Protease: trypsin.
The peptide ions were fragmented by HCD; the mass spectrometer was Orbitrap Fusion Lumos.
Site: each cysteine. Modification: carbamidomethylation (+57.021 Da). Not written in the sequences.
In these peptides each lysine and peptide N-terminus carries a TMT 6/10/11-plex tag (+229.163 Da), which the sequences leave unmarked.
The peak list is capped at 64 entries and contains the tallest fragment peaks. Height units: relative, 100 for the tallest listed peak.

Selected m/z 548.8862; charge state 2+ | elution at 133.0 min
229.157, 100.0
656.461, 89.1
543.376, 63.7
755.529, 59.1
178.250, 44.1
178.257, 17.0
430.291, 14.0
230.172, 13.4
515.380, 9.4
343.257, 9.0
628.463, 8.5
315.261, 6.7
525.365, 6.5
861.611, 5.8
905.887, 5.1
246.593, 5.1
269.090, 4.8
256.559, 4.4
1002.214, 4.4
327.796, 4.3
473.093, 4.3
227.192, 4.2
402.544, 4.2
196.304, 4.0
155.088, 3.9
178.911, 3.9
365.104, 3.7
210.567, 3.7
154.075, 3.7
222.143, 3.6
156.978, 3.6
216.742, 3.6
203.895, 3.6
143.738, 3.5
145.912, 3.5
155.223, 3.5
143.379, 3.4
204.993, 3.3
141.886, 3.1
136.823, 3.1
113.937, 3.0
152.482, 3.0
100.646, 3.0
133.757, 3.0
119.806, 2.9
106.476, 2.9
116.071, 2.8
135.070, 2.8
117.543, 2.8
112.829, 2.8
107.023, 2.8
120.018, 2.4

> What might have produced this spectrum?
{"ISLIVIPL": "very high"}

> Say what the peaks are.
229.157 y2 +PL, 343.257 b1 +I, 430.291 b2 +S, 543.376 b3 +L, 656.461 b4 +I, 755.529 b5 +V, 525.365 b3-H2O, 315.261 a1, 515.380 a3, 628.463 a4, 230.172 intact tag